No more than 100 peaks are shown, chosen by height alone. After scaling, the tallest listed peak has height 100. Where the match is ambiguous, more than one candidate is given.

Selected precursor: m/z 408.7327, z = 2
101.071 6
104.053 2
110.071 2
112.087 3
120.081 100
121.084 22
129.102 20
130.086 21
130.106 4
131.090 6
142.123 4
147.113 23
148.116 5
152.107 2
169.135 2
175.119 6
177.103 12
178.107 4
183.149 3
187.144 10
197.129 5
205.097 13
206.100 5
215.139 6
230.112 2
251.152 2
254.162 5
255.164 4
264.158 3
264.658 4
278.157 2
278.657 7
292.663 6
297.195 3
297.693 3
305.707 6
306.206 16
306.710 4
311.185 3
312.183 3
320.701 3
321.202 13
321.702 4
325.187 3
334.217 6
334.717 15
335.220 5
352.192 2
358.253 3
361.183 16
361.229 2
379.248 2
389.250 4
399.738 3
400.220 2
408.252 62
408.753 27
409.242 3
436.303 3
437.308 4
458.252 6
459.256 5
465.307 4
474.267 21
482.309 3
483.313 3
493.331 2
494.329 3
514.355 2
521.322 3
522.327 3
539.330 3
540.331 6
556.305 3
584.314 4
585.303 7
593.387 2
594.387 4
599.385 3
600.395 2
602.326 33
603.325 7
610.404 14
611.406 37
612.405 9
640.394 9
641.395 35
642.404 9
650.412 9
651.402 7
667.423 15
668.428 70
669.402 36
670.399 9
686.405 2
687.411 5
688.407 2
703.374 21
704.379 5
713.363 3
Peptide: LTQLGER
P(correct): 98%
Modified residues: none
Calculated mass: 815.4501 Da
Mass error: +0.9 ppm
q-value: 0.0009
Organism: Akkermansia muciniphila
Observed mass: 815.451 Da
Order not shown by the fragments: G5-E6
Peaks accounted for: y5 at 602.33, y4 at 474.27, y6 at 703.37, y3 at 361.18, a2 at 187.14, y5 isotope at 603.33, y5-NH3 at 585.30, y5-H2O^2+ at 292.66, imm Q at 101.07, b2 at 215.14, y1 at 175.12, y6 isotope at 704.38, b2-H2O at 197.13, y5-H2O at 584.31, b3-H2O at 325.19, imm R-NH3 at 112.09, y6^2+ at 352.19, parent-NH3^2+ at 400.22

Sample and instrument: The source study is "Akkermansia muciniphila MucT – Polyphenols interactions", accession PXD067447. The sample analysed here came from Akkermansia muciniphila ATCC BAA-835. Experimental condition: strain: MucT (ATCC BAA-835); material: cells; medium: basal medium; treatment: vehicle control; time: 21 h. enzyme=trypsin. Peptides were fragmented with HCD and the spectra were recorded on Orbitrap Exploris 480.